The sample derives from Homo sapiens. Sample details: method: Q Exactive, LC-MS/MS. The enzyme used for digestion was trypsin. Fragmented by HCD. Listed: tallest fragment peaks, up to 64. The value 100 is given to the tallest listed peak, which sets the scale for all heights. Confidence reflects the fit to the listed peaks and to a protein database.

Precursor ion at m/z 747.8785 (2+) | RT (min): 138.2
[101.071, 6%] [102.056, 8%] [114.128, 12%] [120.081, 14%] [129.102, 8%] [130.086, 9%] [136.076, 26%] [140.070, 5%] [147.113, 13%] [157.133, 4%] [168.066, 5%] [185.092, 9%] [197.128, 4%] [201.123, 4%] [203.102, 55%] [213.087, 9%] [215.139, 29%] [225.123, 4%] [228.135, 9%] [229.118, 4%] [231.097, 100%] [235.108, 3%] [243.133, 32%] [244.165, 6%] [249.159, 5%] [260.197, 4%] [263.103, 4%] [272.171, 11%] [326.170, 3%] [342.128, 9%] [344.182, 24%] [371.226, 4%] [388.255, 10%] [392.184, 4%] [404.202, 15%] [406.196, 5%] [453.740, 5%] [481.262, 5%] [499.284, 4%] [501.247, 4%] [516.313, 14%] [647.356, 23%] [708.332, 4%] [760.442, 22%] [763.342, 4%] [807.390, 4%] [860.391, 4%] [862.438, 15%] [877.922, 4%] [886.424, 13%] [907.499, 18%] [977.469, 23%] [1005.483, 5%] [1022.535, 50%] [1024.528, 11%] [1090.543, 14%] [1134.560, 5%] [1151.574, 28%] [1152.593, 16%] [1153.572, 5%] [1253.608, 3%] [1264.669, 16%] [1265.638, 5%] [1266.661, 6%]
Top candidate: TELEN(+0.98)FIMQQIK (high, 99%)
Molecular formula: C66H107N15O22S | Mass error: -0.8 ppm | Bond coverage: 10 of 11 | Organism: Homo sapiens | Measured neutral mass: 1493.742 Da
Explained peaks: 231.097 = b2, 203.102 = a2, 1022.535 = y8, 243.133 = internal EL, 215.139 = internal EL-CO, 1151.574 = y9, 344.182 = b3, 647.356 = y5, 760.442 = y6, 907.499 = y7, 1264.669 = y10, 516.313 = y4, 120.081 = immonium F, 147.113 = y1, 388.255 = y3, 213.087 = b2-H2O, 130.086 = y1-NH3, 129.102 = y1-H2O, 102.056 = immonium E, 101.071 = immonium Q, 1134.560 = y9-NH3, 499.284 = y4-NH3, 260.197 = y2, 225.123 = internal EL-H2O, 263.103 = internal N(+0.98)F, 501.247 = internal IMQQ, 371.226 = y3-NH3, 326.170 = b3-H2O, 235.108 = internal N(+0.98)F-CO